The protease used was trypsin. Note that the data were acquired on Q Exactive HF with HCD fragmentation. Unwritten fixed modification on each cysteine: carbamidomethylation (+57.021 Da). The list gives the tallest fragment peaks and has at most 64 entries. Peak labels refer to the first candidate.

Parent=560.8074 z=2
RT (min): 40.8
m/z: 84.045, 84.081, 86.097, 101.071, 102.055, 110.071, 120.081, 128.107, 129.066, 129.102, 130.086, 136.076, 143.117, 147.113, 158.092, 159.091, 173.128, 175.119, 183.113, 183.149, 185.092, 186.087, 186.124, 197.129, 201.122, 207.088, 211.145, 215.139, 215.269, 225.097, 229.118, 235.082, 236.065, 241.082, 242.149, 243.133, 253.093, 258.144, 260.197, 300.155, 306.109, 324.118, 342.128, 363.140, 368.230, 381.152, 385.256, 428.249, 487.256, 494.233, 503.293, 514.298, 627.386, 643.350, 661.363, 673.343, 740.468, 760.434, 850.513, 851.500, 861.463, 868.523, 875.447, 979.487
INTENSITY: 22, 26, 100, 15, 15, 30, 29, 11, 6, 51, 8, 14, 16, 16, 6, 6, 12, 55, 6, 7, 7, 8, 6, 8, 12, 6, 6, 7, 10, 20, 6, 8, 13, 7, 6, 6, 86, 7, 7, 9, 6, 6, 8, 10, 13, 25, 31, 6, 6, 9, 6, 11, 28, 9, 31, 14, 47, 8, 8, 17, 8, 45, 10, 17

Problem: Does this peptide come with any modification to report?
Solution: None to report.

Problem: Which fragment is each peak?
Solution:
175.119: y(1)+
385.256: y(3)+
514.298: y(4)+
627.386: y(5)+
740.468: y(6)+
868.523: y(7)+
503.293: y(8)++
253.093: b(2)+
381.152: b(3)+
494.233: b(4)+
158.092: y(1)-NH3+
368.230: y(3)-NH3+
850.513: y(7)-H2O+
851.500: y(7)-NH3+
235.082: b(2)-H2O+
363.140: b(3)-H2O+
225.097: a(2)+
183.149: int. PI-CO
211.145: int. PI
215.139: int. LE-CO
242.149: int. QL
243.133: int. LE
84.045: imm(E-H2O)
86.097: imm(L/I)
101.071: imm(Q)
102.055: imm(E)
110.071: imm(H)

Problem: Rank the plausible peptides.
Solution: DHQLLEPIR
ID confidence: firm, 99%